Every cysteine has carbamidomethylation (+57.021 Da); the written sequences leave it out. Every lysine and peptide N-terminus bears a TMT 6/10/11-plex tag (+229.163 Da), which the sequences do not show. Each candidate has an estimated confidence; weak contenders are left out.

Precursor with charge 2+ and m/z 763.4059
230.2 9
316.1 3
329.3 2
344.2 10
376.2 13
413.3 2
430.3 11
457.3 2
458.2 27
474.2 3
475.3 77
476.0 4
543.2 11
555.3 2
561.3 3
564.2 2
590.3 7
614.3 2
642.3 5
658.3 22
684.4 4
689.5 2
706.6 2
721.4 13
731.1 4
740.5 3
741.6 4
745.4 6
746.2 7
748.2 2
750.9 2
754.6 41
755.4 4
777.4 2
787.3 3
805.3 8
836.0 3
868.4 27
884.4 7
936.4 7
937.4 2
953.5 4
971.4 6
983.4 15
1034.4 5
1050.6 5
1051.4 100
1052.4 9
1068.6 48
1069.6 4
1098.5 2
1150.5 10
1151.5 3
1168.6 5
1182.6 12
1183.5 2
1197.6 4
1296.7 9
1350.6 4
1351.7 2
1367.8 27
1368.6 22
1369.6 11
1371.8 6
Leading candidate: NNPSYMDVK (prob. 99%)
Elemental formula: C61[13C]8H110N14[15N]2O20S; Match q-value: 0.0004; From protein: Microsomal triglyceride transfer protein large subunit (Mttp, D4A1W8); Protein positions: 550-558; Precursor neutral mass: 1524.797 Da; Residues the ladder does not order: none
Assignments:
y1	376.2
y2	475.3
y3	590.3
y4	721.4
y5	884.4
y6	971.4
y7	1068.6
y8	1182.6
b1	344.2
b2	458.2
b3	555.3
b4	642.3
b5	805.3
b6	936.4
b7	1051.4
b8	1150.5
y2-H2O	457.3
y6-H2O	953.5
y7-H2O	1050.6
b5-H2O	787.3
b7-NH3	1034.4
a1	316.1
a2	430.3
prec-H2O^2	754.6
b6 M+1	937.4
b7 M+1	1052.4
y7 M+1	1069.6
b8 M+1	1151.5
y8 M+1	1183.5

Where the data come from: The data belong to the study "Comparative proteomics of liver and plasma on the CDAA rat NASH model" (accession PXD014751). Species sampled: Rattus norvegicus. The sample: strain: Han Wistar (RjHan:WI); time: 12 weeks on diet; diet: CDAA and CSAA animals mixed in one TMT plex. The enzyme used for digestion was trypsin. Measured on Orbitrap Fusion Lumos (CID). The fragment scans are low resolution (about ±0.5 m/z).